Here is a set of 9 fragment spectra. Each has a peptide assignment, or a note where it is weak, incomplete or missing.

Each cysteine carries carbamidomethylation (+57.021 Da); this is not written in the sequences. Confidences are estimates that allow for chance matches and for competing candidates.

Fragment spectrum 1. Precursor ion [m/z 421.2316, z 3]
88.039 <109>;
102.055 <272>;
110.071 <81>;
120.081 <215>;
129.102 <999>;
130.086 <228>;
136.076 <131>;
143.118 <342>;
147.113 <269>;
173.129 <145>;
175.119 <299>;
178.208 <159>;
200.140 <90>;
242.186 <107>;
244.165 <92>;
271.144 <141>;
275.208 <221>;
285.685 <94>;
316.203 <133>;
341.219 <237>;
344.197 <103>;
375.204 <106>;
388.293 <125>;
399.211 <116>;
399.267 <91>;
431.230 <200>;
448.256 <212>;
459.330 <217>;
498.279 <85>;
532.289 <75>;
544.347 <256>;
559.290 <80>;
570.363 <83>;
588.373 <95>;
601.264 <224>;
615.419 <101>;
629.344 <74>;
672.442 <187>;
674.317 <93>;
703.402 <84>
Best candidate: no confident match

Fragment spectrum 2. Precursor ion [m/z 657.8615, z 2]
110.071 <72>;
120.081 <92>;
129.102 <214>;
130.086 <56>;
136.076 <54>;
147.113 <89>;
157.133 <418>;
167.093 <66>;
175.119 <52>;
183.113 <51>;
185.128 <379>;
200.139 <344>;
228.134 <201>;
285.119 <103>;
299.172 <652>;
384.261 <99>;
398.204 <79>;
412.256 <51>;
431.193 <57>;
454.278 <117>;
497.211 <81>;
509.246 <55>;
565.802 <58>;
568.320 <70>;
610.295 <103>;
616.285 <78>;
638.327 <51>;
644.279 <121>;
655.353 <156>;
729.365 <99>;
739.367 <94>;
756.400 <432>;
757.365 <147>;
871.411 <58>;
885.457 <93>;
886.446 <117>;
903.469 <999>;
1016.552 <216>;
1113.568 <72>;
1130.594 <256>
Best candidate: unassigned

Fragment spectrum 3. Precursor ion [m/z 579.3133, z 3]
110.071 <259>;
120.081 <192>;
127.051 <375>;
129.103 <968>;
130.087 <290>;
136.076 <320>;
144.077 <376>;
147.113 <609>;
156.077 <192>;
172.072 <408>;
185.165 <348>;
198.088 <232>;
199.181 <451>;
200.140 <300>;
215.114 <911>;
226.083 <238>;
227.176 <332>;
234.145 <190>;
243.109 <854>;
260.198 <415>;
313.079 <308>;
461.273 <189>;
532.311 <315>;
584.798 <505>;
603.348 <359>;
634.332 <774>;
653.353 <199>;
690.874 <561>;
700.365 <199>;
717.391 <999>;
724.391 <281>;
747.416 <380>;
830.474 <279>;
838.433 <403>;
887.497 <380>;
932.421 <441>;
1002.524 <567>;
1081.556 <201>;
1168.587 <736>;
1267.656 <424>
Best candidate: not identified

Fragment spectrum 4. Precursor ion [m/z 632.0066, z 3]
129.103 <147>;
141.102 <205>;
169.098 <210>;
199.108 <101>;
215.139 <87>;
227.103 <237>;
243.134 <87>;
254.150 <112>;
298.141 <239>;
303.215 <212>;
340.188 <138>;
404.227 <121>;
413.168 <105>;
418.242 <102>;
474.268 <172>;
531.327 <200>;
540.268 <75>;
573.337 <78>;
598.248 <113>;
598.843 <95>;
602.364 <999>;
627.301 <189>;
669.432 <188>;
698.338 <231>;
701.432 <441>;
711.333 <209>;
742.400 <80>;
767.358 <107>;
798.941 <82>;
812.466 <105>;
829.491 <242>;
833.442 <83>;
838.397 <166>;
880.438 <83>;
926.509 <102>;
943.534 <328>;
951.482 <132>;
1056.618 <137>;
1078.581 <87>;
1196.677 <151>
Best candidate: none found

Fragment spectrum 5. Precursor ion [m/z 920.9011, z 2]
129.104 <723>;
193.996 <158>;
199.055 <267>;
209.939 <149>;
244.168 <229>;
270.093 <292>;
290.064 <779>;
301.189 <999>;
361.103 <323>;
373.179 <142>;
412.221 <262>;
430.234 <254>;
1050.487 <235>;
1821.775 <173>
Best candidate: not identified

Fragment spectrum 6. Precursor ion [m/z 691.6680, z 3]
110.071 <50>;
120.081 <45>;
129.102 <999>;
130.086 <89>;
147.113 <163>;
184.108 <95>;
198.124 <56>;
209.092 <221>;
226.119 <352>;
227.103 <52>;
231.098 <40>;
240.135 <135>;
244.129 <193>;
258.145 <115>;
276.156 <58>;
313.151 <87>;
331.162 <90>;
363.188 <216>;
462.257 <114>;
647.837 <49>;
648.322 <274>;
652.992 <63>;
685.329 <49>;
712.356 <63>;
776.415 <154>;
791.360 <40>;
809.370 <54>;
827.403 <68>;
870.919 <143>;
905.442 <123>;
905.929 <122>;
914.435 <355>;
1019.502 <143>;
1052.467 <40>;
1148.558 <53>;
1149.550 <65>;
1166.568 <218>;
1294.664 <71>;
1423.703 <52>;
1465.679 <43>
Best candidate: unassigned

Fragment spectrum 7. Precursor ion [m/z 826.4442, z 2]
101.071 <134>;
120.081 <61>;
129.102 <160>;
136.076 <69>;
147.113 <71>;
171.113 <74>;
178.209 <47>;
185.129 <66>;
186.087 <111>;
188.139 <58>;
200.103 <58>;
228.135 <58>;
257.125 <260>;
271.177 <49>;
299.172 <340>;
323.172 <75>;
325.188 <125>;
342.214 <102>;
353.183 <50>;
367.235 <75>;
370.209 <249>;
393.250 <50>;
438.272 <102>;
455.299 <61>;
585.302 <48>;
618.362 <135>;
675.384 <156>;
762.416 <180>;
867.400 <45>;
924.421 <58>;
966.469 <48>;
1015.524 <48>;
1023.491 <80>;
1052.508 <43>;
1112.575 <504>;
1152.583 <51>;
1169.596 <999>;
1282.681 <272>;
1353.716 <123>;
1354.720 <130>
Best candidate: unassigned

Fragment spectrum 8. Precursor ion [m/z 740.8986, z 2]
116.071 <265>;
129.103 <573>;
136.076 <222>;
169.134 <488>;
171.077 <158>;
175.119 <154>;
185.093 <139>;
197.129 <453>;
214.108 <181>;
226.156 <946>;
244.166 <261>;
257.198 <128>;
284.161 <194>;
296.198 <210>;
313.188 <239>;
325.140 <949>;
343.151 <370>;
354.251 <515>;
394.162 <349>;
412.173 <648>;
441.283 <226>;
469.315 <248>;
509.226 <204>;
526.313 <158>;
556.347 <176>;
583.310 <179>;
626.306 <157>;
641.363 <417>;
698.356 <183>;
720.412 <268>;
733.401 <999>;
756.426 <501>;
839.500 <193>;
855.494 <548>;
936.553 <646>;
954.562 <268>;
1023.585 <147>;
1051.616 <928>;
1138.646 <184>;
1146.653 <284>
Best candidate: not identified

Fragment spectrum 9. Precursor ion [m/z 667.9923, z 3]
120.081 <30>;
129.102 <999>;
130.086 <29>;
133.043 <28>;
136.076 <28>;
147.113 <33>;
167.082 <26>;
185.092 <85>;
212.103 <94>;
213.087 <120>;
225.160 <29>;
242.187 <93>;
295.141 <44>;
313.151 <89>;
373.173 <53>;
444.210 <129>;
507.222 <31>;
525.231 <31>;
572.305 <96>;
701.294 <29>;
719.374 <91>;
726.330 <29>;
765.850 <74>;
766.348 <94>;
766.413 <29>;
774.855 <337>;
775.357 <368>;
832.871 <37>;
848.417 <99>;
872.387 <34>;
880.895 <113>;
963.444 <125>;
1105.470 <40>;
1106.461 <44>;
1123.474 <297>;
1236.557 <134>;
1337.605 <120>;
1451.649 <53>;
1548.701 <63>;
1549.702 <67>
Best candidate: not identified

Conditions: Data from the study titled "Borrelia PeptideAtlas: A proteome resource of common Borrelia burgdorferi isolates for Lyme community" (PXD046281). Source species: Borreliella burgdorferi.